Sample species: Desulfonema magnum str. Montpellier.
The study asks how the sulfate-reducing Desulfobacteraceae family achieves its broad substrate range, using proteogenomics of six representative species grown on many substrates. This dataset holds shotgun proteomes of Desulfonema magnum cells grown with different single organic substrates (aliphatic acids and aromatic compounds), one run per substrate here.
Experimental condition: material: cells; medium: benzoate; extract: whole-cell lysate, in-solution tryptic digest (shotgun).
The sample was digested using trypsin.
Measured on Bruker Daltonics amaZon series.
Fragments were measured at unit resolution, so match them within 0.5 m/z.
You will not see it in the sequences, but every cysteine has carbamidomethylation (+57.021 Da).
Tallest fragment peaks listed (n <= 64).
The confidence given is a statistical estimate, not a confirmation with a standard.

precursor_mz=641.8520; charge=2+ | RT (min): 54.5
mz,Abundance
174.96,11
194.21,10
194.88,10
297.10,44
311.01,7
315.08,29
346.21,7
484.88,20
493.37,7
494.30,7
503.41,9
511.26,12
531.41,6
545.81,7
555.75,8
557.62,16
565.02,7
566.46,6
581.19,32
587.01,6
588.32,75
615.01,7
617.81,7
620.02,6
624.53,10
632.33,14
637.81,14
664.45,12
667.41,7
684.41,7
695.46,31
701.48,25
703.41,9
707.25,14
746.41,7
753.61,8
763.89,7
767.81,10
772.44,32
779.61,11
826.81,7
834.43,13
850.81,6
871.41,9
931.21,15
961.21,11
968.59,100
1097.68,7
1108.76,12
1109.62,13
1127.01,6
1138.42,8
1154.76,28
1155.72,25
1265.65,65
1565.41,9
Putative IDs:
* KGEPVAIGNLER	confident
Formula: C55H95N17O18; Monoisotopic mass: 1281.7041 Da; Error: -11.4 ppm; Bonds covered: 9 of 11; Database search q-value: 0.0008; Protein match: Glutamate synthase (NADPH), homotetrameric (dnm_073720, A0A975BU42); Location: 113-124; Precursor neutral mass: 1281.689 Da
Identified fragments:
ion	m/z
y1	174.96
b3-H2O	297.10
b3	315.08
y9 2+	484.88
b5-H2O	493.37
b5-NH3	494.30
b5	511.26
y4	531.41
y5	588.32
a7	667.41
y6-NH3	684.41
b7	695.46
y6	701.48
y7	772.44
y8	871.41
y9	968.59
y10	1097.68
b11	1108.76
y11	1154.76
y11 M+1	1155.72